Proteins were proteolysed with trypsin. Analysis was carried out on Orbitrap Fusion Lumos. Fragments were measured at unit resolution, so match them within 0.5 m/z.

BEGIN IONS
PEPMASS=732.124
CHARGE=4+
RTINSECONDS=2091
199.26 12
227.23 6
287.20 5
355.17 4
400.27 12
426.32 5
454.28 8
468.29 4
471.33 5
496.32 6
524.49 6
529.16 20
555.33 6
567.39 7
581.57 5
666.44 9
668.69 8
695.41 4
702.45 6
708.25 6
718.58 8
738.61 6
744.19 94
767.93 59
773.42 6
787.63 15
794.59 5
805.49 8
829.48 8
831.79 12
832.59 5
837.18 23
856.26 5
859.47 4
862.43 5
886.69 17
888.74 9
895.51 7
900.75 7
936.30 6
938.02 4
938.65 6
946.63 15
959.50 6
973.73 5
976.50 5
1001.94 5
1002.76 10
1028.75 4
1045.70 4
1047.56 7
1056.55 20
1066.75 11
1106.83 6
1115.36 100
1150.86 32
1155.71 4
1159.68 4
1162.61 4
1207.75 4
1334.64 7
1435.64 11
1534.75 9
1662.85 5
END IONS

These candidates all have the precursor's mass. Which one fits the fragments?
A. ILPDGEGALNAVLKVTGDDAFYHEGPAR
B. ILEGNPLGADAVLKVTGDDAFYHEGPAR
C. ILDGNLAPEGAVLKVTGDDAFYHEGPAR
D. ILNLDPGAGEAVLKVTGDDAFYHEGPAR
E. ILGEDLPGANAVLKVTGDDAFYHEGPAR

(C)
Matches among the b and y ions: 25 for A, 26 for B, 32 for C, 28 for D and 25 for E.

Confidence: 0.99
Assignments: 400.27 [y4] | 529.16 [y5] | 666.44 [y6] | 829.48 [y7] | 976.50 [y8] | 1047.56 [y9] | 524.49 [y9(2+)] | 1162.61 [y10] | 1334.64 [y12] | 1435.64 [y13] | 718.58 [y13(2+)] | 1534.75 [y14] | 767.93 [y14(2+)] | 1662.85 [y15] | 831.79 [y15(2+)] | 888.74 [y16(2+)] | 938.02 [y17(2+)] | 973.73 [y18(2+)] | 1066.75 [y20(2+)] | 1115.36 [y21(2+)] | 744.19 [y21(3+)] | 1150.86 [y22(2+)] | 227.23 [b2] | 794.59 [b8] | 959.50 [y8-NH3] | 496.32 [b5-NH3] | 787.63 [b16-H2O(2+)] | 199.26 [a2] | 895.51 [a9]